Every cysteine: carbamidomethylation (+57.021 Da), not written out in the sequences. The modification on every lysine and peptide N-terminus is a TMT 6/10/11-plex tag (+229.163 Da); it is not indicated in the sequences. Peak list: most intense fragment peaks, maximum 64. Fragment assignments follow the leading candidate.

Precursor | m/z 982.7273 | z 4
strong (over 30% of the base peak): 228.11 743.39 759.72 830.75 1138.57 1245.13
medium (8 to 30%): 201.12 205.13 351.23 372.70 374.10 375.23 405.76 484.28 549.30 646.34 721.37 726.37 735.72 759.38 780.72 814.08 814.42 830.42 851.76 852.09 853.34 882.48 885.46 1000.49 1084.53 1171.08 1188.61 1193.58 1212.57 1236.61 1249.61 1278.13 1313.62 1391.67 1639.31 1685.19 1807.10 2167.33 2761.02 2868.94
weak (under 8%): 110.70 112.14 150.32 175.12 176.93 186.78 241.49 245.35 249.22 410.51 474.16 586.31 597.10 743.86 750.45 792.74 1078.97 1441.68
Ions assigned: 175.12 y1, 375.23 y3, 646.34 y6, 743.39 y7, 814.42 y8, 885.46 y9, 1000.49 y10, 351.23 b2^2, 484.28 b4^2, 743.86 b8^2, 780.72 b17^3, 851.76 b19^3, 726.37 y7-NH3, 1212.57 y12-CH4SO, 852.09 b19^3 M+1
Possible peptides: {"KNHEEEM[+15.9949]NALRGQVGGDVNVEM[+15.9949]DAAPGVDLSR": 0.90}
Monoisotopic mass: 3926.9257 Da; Precursor error: -11.6 ppm; Cleavages seen: 12 of 31; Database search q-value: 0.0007; Order taken from the database: K1-N2, H3-E4, E5-N8, A9-D17, V18-N19, V20-M22, G27-D29, L30-S31

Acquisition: The origin of the sample is Mus musculus. Sample conditions: run type: fraction series; material: striatum; mixed conditions: vehicle + L-dopa and sitagliptin + L-dopa; fraction: fraction 09. Proteins were cut into peptides with trypsin. Instrument: Orbitrap Exploris 240 (fragmentation by HCD).